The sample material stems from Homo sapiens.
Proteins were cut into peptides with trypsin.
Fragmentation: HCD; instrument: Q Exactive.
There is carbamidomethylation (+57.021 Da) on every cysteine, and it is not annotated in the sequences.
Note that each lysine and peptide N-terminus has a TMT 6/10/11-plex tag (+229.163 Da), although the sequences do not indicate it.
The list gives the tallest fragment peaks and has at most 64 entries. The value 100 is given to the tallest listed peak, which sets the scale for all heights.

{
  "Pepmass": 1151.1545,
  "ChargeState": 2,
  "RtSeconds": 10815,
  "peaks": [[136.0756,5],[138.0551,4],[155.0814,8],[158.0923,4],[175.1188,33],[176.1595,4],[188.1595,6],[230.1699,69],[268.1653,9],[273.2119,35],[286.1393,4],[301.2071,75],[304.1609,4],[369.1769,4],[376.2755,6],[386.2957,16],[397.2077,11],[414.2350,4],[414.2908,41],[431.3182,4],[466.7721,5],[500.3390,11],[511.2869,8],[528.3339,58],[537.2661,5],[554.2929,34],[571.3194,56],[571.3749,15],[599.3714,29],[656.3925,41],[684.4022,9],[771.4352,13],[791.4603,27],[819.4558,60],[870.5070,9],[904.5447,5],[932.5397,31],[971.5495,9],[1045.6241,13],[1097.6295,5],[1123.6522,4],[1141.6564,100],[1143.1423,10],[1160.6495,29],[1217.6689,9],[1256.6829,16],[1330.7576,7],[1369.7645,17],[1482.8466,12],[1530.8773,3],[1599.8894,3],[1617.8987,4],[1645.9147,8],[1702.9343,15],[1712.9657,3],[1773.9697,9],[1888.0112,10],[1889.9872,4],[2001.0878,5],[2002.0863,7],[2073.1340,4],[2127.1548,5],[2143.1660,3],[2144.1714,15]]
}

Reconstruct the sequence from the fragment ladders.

The precursor is at m/z 1151.1545, its charge is 2+, and its neutral mass is 2300.294 Da.

In the y series, reading runs from the C-terminus and begins at water plus a proton (19.018):
y1 175.1188: +156.1010 = R
y2 304.1609: +129.0421 = E
y(n) 571.3194: +267.1585 = unidentified residues
y(n) 684.4022: +113.0828 = L/I
y(n) 771.4352: +87.0330 = S
y(n) 870.5070: +99.0718 = V
y(n) 971.5495: +101.0425 = T
y(n) 1141.6564: +170.1069 = a gap (could be A + V, or G + L/I, in either order)
y(n) 1256.6829: +115.0265 = possibly D
y(n) 1369.7645: +113.0816 = L/I
y(n) 1482.8466: +113.0821 = L/I
y(n) 1645.9147: +163.0681 = Y
y(n) 1702.9343: +57.0196 = G
y(n) 1773.9697: +71.0354 = A
y(n) 1888.0112: +114.0415 = N
y(n) 2001.0878: +113.0766 = L/I
Last y ion to MH+: 300.21 = A with the terminal +229.16

From the N-terminus, the b series, with one proton (1.007) as its origin:
b1 301.2071: +300.1998 = A with the terminal +229.16
b2 414.2908: +113.0837 = L/I
b3 528.3339: +114.0431 = N
b4 599.3714: +71.0375 = A
b5 656.3925: +57.0211 = G
b6 819.4558: +163.0633 = Y
b7 932.5397: +113.0839 = L/I
b8 1045.6241: +113.0844 = L/I
b9 1160.6495: +115.0254 = possibly D
b10 1217.6689: +57.0194 = G
b11 1330.7576: +113.0887 = L/I
b13 1530.8773: +200.1197 = a gap (could be L/I + S, or T + V, in either order)
b14 1617.8987: +87.0214 = S

Partial sequence: ALNAGYLL[115.0254]GLTVSL[267.1585]ER. I and L are not distinguished.

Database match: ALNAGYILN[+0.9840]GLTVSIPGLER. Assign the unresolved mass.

Gap 115.0254 -> N[+0.9840] (115.027)
Gap 267.1585 -> PGL (267.158)
Total: 2300.294 Da calculated, 2300.294 Da from the precursor.

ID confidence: near certain
Fragment matches: 136.0756 = Y immonium, 155.0814 = int PG, 158.0923 = y1-NH3+, 175.1188 = y1+, 230.1699 = whole tag, 268.1653 = int IPG, 273.2119 = a1+, 286.1393 = int LN[+0.9840]G, 301.2071 = b1+, 304.1609 = y2+, 386.2957 = a2+, 397.2077 = int PGLE, 414.2908 = b2+, 500.3390 = a3+, 528.3339 = b3+, 554.2929 = y5-NH3+, 571.3194 = y5+, 571.3749 = a4+, 599.3714 = b4+, 656.3925 = b5+, 684.4022 = y6+, 771.4352 = y7+, 791.4603 = a6+, 819.4558 = b6+, 870.5070 = y8+, 904.5447 = a7+, 932.5397 = b7+, 971.5495 = y9+, 1045.6241 = b8+, 1123.6522 = y11-H2O+, 1141.6564 = y11+, 1160.6495 = b9+, 1217.6689 = b10+, 1256.6829 = y12+, 1330.7576 = b11+, 1369.7645 = y13+, 1482.8466 = y14+, 1530.8773 = b13+, 1599.8894 = b14-H2O+, 1617.8987 = b14+, 1645.9147 = y15+, 1702.9343 = y16+, 1712.9657 = b15-H2O+, 1773.9697 = y17+, 1888.0112 = y18+, 2001.0878 = y19+, 2002.0863 = y19+ M+1